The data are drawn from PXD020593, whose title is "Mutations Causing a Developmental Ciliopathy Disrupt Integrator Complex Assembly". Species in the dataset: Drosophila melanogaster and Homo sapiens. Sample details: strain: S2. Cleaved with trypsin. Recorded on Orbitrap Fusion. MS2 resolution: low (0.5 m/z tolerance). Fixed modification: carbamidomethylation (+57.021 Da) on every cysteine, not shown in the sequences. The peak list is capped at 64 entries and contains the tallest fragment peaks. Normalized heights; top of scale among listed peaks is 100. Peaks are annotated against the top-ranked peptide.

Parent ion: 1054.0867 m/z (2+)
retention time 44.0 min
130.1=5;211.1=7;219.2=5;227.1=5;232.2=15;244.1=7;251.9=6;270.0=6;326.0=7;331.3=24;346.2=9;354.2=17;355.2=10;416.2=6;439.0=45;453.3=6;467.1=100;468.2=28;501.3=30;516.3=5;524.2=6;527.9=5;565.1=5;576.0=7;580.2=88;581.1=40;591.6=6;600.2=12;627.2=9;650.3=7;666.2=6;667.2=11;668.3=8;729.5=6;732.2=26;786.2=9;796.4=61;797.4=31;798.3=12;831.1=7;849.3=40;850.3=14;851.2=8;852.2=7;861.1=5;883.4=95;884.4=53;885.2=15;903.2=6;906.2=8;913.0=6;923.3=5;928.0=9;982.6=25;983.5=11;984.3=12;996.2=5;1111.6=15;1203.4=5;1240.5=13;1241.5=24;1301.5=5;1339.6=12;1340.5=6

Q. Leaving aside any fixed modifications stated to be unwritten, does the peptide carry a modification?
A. Yes - cyclisation to pyroglutamate on the N-terminus.

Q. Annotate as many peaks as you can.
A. y2 (232.2), a3 (326.0), y3 (331.3), b3 (354.2), b4 (467.1), b4 iso1 (468.2), y5 (501.3), b5 (580.2), b5 iso1 (581.1), y6 (600.2), b6-NH3 (650.3), b6 (667.2), y8 (796.4), y8 iso1 (797.4), b8-H2O (849.3), y9 (883.4), y9 iso1 (884.4), y10 (982.6), y10 iso1 (983.5), y11 (1111.6), y12 (1240.5), y13 (1339.6), y13 iso1 (1340.5)

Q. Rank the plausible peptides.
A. [Gln->pyro-Glu]-QELLLSTVEEVSPVVGIVGR (prob. 0.99)

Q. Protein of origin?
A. FI03643p (polybromo-RA, B7FNJ0, Drosophila melanogaster), residues 1202 to 1221; number of other genes with the same peptide: 1.

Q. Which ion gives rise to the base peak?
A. The peak at m/z 467.1 comes from b4, that is, the first 4 residues (QELL), charge 1+.